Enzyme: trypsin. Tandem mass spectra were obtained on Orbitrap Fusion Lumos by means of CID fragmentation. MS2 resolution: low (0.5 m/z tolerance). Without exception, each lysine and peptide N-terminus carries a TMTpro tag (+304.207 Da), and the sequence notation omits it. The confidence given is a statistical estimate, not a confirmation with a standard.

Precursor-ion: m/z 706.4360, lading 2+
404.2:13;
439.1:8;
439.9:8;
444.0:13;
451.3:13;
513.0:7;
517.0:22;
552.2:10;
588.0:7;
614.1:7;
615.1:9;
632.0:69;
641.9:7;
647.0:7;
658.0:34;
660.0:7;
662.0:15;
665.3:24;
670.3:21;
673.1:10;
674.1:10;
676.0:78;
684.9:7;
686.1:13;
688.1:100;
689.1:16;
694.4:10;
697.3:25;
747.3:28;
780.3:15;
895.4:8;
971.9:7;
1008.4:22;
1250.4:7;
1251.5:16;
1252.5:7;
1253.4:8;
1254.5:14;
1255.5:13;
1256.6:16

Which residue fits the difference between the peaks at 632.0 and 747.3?
That is a gap of 115.3, so it matches aspartate (D) (residue mass 115.0).

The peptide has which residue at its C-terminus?
Lysine, K.

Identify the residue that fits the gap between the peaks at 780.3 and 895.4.
gap=115.1; residue=aspartate (D); residue mass=115.0

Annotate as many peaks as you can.
b1+ = 404.2 | y1+ = 451.3 | b2+ = 517.0 | y2+ = 552.2 | b3-H2O+ = 614.1 | b3+ = 632.0 | y3+ = 665.3 | parent-H2O++ = 697.3 | b4+ = 747.3 | y4+ = 780.3 | y5+ = 895.4 | y6+ = 1008.4

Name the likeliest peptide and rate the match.
VLDDLTK - 99%